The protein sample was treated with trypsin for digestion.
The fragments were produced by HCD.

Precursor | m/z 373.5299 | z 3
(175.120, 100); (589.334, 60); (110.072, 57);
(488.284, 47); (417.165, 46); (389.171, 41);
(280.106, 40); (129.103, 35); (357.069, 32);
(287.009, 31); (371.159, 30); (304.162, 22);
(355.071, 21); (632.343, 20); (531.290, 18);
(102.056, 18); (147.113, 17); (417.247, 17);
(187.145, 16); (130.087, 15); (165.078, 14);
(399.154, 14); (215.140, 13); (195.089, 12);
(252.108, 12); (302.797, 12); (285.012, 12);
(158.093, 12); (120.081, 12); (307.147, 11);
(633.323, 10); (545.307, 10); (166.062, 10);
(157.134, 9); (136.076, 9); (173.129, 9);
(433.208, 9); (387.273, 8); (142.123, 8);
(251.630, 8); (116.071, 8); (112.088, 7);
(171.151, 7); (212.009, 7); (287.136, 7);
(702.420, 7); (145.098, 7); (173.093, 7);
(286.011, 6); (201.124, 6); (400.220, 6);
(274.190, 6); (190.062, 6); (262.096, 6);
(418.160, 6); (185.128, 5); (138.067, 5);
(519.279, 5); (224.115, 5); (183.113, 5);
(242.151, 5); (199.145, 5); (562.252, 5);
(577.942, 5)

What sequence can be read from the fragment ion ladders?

For the precursor at m/z 373.5299 in charge state 3+, the neutral mass is 1117.568 Da.

y series, C-terminal residue first, counted from water plus a proton (19.018):
y1 175.120: +156.102 = R
y2 304.162: +129.042 = E
y3 417.247: +113.085 = L/I
y4 488.284: +71.037 = A
y5 589.334: +101.050 = T
y6 702.420: +113.086 = L/I
Step from the final y ion to the whole peptide (MH+): 416.16 = an unassigned stretch

Take a proton (1.007) as the start and read the b series from the N-terminus:
b1 166.062: +165.055 = H with the terminal +27.99
b2 280.106: +114.044 = N
b3 417.165: +137.059 = H

The sequence assigned to this spectrum is (+27.99)-HNHITALER, and its computed mass is 1117.563 Da. The steps do not tell L from I, so the letters chosen there are not shown by the ladders.

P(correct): 85%
Peak labels: 102.056: imm(E); 110.072: imm(H); 112.088: imm(R-NH3); 138.067: a1+; 145.098: internal-TA-CO; 157.134: internal-AL-CO; 158.093: y1-NH3+; 166.062: b1+; 173.093: internal-TA; 175.120: y1+; 185.128: internal-AL; 187.145: internal-IT-CO; 215.140: internal-IT; 252.108: a2+; 262.096: b2-H2O+; 280.106: b2+; 287.136: y2-NH3+; 304.162: y2+; 307.147: b5-H2O++; 389.171: a3+; 399.154: b3-H2O+; 400.220: y3-NH3+; 417.165: b3+; 417.247: y3+; 488.284: y4+; 589.334: y5+; 702.420: y6+